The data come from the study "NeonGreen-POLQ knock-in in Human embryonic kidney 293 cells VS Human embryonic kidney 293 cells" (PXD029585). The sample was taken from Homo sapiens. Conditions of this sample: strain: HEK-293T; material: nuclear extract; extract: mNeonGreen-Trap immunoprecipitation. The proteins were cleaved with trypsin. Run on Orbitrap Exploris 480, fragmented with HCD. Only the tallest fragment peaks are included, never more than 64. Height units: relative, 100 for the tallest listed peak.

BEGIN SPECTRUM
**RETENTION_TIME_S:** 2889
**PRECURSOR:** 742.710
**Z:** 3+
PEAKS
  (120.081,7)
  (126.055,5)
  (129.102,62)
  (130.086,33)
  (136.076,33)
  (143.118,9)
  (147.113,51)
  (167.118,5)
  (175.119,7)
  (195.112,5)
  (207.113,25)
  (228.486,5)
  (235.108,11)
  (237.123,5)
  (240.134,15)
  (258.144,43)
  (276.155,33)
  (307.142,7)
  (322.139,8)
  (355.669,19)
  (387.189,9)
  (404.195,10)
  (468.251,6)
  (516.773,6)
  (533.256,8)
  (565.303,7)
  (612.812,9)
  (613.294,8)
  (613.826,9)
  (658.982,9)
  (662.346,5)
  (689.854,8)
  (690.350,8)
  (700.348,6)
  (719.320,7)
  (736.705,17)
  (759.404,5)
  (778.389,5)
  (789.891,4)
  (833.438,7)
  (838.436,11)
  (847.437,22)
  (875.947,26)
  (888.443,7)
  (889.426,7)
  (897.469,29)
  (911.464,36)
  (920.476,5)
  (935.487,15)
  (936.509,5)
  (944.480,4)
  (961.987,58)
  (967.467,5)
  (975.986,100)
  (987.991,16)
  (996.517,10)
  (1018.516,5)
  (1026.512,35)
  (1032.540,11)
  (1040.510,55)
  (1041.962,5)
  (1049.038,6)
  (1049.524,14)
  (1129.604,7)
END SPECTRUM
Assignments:
y1+ 147.113
y2+ 276.155
y5+ 533.256
y7+ 719.320
y9+ 889.426
y13++ 689.854
y15++ 789.891
y19++ 996.517
b2+ 235.108
b3+ 322.139
b11++ 612.812
b16++ 847.437
b17++ 875.947
b18++ 911.464
b19++ 975.986
b20++ 1040.510
y1-H2O+ 129.102
y1-NH3+ 130.086
y2-H2O+ 258.144
y3-H2O+ 387.189
y18-NH3++ 944.480
y19-NH3++ 987.991
b16-H2O++ 838.436
b19-NH3++ 967.467
a2+ 207.113
prec-H2O+++ 736.705
imm Y 136.076
y13++ isotope 690.350
Peptide: AYSLGRAEYGRLGLGEGAEEK
Confidence: 99%
Mods: none | Formula: C96H152N28O33 | Calculated monoisotopic mass: 2225.1077 Da | Intensity explained: 64% | From protein: Regulator of chromosome condensation (RCC1, P18754) | Residues: 315-335 | Order not fixed by the main ion series: A1-Y2, L4-R6, A7-E8, Y9-R11, G13-L14, G15-E16